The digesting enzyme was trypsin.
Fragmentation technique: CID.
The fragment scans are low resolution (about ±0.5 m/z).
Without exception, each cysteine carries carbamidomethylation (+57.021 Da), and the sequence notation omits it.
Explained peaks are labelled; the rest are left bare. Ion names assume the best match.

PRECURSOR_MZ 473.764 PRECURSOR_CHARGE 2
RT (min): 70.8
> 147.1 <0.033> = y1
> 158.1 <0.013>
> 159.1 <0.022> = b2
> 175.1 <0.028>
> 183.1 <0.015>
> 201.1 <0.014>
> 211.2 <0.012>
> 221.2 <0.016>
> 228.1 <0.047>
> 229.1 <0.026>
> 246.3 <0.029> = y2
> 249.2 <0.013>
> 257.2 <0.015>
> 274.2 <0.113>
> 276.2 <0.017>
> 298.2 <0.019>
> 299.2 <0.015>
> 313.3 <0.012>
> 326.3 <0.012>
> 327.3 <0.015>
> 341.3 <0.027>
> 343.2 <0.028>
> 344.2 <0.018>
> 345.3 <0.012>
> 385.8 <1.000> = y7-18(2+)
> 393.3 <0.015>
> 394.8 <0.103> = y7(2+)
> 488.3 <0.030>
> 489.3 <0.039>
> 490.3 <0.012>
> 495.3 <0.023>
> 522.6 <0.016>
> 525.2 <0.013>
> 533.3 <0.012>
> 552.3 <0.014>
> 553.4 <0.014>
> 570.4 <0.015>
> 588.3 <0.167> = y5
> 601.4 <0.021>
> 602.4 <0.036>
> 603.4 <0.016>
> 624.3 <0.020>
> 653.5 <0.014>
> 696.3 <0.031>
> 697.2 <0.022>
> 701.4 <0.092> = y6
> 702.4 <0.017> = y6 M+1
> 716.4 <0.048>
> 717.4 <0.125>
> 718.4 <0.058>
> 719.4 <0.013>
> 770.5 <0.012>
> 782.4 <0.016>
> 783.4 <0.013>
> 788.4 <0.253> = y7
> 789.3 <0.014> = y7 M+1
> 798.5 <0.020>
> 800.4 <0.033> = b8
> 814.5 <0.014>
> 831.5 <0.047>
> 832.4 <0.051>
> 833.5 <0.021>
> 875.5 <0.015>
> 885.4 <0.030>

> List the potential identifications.
ASSLNDLVK
Confidence: confident, 99%

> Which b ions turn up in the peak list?
b2 and b8.